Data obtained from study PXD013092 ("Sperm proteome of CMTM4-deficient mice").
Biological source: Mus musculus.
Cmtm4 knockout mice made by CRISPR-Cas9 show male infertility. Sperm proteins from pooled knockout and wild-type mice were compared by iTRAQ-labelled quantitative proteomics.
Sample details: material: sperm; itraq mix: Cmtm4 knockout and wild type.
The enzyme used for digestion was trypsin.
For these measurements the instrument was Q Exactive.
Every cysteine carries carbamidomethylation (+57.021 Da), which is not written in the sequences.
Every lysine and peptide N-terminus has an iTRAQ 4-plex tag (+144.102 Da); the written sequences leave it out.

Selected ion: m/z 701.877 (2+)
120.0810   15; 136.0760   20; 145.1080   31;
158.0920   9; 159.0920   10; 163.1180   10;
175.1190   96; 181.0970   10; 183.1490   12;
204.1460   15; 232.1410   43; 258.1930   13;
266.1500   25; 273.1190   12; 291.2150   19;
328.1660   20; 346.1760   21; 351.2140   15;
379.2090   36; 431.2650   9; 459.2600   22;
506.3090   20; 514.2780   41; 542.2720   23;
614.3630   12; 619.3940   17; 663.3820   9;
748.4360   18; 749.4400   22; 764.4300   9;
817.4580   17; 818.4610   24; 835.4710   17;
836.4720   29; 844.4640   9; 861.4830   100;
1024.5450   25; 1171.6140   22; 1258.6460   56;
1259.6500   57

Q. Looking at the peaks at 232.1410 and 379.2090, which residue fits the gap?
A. Gap of 147.0680 observed, consistent with residue mass 147.0684 for phenylalanine (F).

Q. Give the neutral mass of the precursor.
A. From (m/z − 1.00728) × 2 we get 1401.739 Da.

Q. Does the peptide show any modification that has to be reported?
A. The answer is yes: deamidation on N9.

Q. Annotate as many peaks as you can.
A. 175.1190 y1; 663.3820 y5; 764.4300 y6; 861.4830 y7; 1024.5450 y8; 1171.6140 y9; 232.1410 b1; 379.2090 b2; 542.2720 b3; 158.0920 y1-NH3; 273.1190 y2-NH3; 844.4640 y7-NH3; 204.1460 a1; 351.2140 a2; 514.2780 a3; 328.1660 internal PTF-H2O; 346.1760 internal PTF; 459.2600 internal PTFL; 120.0810 immonium F; 136.0760 immonium Y; 145.1080 tag ion

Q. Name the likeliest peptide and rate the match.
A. SFYPTFLIN[+0.9840]R - 99%

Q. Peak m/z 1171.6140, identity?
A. The peak at m/z 1171.6140 is the ion y9, which here means the last 9 residues (FYPTFLINR), charge 1+.